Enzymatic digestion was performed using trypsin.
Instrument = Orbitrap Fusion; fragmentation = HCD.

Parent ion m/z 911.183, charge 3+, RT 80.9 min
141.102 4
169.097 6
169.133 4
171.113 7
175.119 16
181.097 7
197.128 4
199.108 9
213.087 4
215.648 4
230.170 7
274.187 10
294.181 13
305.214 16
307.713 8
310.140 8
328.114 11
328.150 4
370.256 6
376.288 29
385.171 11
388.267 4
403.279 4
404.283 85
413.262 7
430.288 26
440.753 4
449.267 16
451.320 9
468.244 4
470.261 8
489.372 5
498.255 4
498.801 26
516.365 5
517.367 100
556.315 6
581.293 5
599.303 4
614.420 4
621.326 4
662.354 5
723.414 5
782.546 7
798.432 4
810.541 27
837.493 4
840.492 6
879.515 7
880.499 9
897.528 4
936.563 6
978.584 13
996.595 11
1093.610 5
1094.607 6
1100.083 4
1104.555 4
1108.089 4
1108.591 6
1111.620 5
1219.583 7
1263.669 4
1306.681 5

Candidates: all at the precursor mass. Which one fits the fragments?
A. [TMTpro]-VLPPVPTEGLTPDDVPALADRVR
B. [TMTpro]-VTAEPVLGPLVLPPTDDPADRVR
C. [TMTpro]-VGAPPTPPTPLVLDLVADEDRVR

Choice A, [TMTpro]-VLPPVPTEGLTPDDVPALADRVR. Matched b and y ions: 16 for A, 5 for B and 5 for C.

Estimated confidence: 99%
Annotation: 175.12: y1 +R, 274.19: y2 +V, 430.29: y3 +R, 215.65: y3^2, 897.53: y8, 449.27: y8^2, 996.60: y9 +V, 498.80: y9^2, 1111.62: y10 +D, 556.32: y10^2, 662.35: y12^2 +PD, 1108.09: y21^2, 404.28: b1 +[TMTpro]-V, 517.37: b2 +L, 614.42: b3 +P, 810.54: b5 +PV, 413.26: y3-NH3, 879.52: y8-H2O, 880.50: y8-NH3, 440.75: y8-NH3^2, 978.58: y9-H2O, 1093.61: y10-H2O, 1306.68: y12-NH3, 376.29: a1, 489.37: a2, 782.55: a5, 141.10: int. PA-CO, 169.10: int. PA, 169.13: int. PV-CO, 171.11: int. GL, 181.10: int. PT-H2O, 197.13: int. PV, 199.11: int. PT, 213.09: int. PD, 294.18: int. PPV, 310.14: int. PTE-H2O, 328.11: int. PDD, 328.15: int. PTE, 385.17: int. PTEG, 468.24: int. PALAD, 498.26: int. PTEGL, 581.29: int. PVPTEG, 599.30: int. PTEGLT, 621.33: int. PPVPTE, 305.21: whole tag, 1108.59: y21^2 iso1